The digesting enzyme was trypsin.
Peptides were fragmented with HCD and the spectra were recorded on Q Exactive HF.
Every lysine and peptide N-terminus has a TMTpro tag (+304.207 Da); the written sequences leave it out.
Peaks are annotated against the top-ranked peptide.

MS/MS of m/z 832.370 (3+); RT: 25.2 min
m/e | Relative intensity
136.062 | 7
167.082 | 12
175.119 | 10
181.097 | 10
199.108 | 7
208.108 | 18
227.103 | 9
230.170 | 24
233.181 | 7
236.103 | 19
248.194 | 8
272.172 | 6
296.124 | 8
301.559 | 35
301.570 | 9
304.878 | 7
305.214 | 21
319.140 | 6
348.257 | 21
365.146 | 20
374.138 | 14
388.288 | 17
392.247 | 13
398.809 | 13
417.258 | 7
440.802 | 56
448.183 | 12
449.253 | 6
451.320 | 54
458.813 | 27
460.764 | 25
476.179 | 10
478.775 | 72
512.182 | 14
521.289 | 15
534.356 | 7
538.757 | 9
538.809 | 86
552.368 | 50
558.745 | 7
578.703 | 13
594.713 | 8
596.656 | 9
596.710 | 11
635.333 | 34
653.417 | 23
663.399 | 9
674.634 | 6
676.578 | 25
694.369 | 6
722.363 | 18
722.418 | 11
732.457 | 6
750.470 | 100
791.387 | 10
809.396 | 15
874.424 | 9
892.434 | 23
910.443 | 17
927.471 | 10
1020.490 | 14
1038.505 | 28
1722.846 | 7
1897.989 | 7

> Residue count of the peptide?
Residues: 16.

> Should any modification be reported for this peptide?
Yes. Modification entry: phosphorylation on S8, phosphorylation on S9 and oxidation on M12.

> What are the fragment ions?
- 451.32: y1+
- 552.37: y2+
- 653.42: y3+
- 750.47: y4+
- 449.25: y5++
- 392.25: b1+
- 521.29: b2+
- 635.33: b3+
- 722.36: b4+
- 809.40: b5+
- 910.44: b6+
- 1038.51: b7+
- 534.36: y2-H2O+
- 732.46: y4-H2O+
- 417.26: y5-CH4SO++
- 791.39: b5-H2O+
- 892.43: b6-H2O+
- 1020.49: b7-H2O+
- 694.37: a4+
- 374.14: PEM(+15.99) internal
- 305.21: tag ion

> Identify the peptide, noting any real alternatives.
SENSSTQS(+79.97)S(+79.97)PEM(+15.99)PTTK 99%